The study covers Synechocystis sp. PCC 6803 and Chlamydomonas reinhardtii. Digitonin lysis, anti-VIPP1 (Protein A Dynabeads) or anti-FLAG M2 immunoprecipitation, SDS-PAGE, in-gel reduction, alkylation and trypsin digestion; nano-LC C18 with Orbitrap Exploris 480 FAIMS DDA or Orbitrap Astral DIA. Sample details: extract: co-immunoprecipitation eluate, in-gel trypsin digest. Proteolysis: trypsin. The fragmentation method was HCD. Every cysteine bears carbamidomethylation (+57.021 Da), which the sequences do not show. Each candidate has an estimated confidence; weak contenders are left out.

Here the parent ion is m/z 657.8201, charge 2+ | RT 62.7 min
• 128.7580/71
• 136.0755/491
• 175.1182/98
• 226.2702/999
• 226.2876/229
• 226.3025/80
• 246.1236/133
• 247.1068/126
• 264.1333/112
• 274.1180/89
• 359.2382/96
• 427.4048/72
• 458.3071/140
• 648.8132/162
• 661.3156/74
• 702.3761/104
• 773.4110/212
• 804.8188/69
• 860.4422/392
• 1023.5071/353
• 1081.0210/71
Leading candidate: QYYSAEDVALR
Chance of being right: 0.99
Modifications: none
Elemental formula: C58H87N15O20
Calculated mass: 1313.6252 Da
Precursor mass error: +0.4 ppm
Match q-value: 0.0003
Protein match: Protein kinase domain-containing protein (CHLRE_13g575300v5, A0A2K3D029)
Location: 499-509
Neutral mass: 1313.626 Da
Order not fixed by the main ion series: Q1-Y2, E6-D7, A9-L10
Annotation:
| m/z | ion |
|---|---|
| 136.0755 | immonium Y |
| 860.4422 | y8 |
| 1023.5071 | y9 |
| 773.4110 | y7 |
| 648.8132 | precursor-H2O++ |
| 458.3071 | y4 |
| 264.1333 | a2 |
| 702.3761 | y6 |
| 175.1182 | y1 |
| 359.2382 | y3 |
| 274.1180 | b2-H2O |